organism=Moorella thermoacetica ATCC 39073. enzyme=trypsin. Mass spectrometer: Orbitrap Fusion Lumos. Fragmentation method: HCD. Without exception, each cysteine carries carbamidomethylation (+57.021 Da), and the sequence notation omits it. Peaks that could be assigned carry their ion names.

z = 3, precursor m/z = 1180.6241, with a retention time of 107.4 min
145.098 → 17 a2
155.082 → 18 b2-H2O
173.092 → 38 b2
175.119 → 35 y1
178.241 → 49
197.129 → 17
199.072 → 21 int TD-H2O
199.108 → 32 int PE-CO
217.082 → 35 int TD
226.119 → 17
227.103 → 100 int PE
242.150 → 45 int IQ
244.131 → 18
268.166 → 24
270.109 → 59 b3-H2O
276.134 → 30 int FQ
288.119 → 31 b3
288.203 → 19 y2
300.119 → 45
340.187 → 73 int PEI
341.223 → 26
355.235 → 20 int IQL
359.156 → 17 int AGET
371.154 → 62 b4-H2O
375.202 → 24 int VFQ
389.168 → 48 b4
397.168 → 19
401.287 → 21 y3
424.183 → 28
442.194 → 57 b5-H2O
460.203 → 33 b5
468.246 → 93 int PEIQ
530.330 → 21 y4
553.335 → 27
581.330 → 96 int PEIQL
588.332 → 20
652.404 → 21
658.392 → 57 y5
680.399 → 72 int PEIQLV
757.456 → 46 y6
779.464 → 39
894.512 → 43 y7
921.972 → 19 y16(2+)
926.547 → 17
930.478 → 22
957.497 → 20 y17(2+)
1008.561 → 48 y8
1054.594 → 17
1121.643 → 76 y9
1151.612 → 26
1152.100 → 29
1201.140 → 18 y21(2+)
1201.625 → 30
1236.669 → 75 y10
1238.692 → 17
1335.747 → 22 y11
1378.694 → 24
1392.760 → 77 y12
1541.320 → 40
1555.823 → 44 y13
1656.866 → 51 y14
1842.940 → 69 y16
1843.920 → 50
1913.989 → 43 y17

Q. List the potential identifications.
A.
  ATDTAPEIQLVVFQLAGETYGVDINHVQEIIR: 99%

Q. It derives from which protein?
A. Chemotaxis protein CheW (Moth_0741, Q2RKI0), residues 2 to 33.

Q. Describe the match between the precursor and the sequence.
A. From the calculated m/z, 1180.6175, an error of +5.6 ppm follows.

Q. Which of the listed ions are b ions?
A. b2, b3, b4 and b5.